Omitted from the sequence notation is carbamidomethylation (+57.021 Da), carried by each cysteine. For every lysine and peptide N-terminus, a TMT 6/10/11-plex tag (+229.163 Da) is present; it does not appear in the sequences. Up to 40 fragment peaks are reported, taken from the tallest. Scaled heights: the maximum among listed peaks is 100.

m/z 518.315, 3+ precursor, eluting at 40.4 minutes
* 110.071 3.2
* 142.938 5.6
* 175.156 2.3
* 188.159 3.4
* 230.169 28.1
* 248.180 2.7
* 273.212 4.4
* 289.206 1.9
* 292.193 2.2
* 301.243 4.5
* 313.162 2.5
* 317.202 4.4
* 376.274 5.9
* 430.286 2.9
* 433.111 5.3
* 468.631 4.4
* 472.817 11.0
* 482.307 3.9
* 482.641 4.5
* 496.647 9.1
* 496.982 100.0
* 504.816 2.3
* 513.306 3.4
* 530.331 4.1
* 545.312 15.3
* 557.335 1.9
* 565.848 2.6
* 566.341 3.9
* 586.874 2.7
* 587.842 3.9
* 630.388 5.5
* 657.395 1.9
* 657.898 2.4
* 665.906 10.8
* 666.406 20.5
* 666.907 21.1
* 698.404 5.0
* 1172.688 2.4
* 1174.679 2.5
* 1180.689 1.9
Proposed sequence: SLDQM(ox)KK
Est. probability: 90%
Observed mass: 1551.923 Da
Order not shown by the fragments: Q4-K6
Peak identities:
* 110.071 3.2 <?>
* 142.938 5.6 <?>
* 175.156 2.3 <?>
* 188.159 3.4 <?>
* 230.169 28.1 <cleaved tag>
* 248.180 2.7 <?>
* 273.212 4.4 <?>
* 289.206 1.9 <a1+>
* 292.193 2.2 <?>
* 301.243 4.5 <?>
* 313.162 2.5 <?>
* 317.202 4.4 <b1+>
* 376.274 5.9 <y1+>
* 430.286 2.9 <b2+>
* 433.111 5.3 <?>
* 468.631 4.4 <?>
* 472.817 11.0 <y4-CH4SO++>
* 482.307 3.9 <?>
* 482.641 4.5 <?>
* 496.647 9.1 <?>
* 496.982 100.0 <p-CH4SO+++>
* 504.816 2.3 <y4++>
* 513.306 3.4 <?>
* 530.331 4.1 <?>
* 545.312 15.3 <b3+>
* 557.335 1.9 <?>
* 565.848 2.6 <?>
* 566.341 3.9 <?>
* 586.874 2.7 <?>
* 587.842 3.9 <?>
* 630.388 5.5 <?>
* 657.395 1.9 <?>
* 657.898 2.4 <?>
* 665.906 10.8 <?>
* 666.406 20.5 <?>
* 666.907 21.1 <?>
* 698.404 5.0 <?>
* 1172.688 2.4 <?>
* 1174.679 2.5 <?>
* 1180.689 1.9 <?>

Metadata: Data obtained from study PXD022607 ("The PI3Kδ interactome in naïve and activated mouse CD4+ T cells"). Organism: Mus musculus. The peptides come from proteins digested with trypsin. Acquisition details: instrument Q Exactive Plus, fragmentation HCD.